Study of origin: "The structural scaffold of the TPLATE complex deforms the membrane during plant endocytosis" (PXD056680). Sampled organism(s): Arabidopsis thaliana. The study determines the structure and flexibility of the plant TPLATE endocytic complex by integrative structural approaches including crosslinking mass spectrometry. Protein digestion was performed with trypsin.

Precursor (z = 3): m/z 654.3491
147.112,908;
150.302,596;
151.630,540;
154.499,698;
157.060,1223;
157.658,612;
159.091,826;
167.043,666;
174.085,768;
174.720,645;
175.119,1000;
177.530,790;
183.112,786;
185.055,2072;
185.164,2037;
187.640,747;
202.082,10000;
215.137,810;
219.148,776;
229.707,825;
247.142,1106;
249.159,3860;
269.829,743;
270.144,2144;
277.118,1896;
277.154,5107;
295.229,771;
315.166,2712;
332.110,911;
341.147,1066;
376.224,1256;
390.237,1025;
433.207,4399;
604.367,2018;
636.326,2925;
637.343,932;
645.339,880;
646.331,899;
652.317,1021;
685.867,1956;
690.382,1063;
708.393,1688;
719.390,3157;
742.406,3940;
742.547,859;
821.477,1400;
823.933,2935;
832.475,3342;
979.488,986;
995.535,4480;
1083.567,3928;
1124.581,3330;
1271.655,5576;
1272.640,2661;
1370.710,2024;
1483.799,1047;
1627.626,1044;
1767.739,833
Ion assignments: b2 202.082, y10 1271.655, LY internal 277.154, y8 995.535, y12++ 742.406, LY-CO internal 249.159, y7 832.475, y9 1124.581, y6 719.390, y13++ 823.933, y10++ 636.326, b3 315.166, b2-NH3 185.055, y11 1370.710, y5 604.367, y11++ 685.867, FE internal 277.118, YLV internal 376.224, VF internal 247.142, b6 690.382, y12 1483.799, LYL internal 390.237, DTD internal 332.110, y1 147.112, VF-CO internal 219.148, a2 174.085
Rank 1: SNLYLVFEYLDTDLKK
P(correct): 0.99
Formula: C92H141N19O28
Calculated monoisotopic mass: 1960.0193 Da
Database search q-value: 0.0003
Precursor neutral mass: 1960.025 Da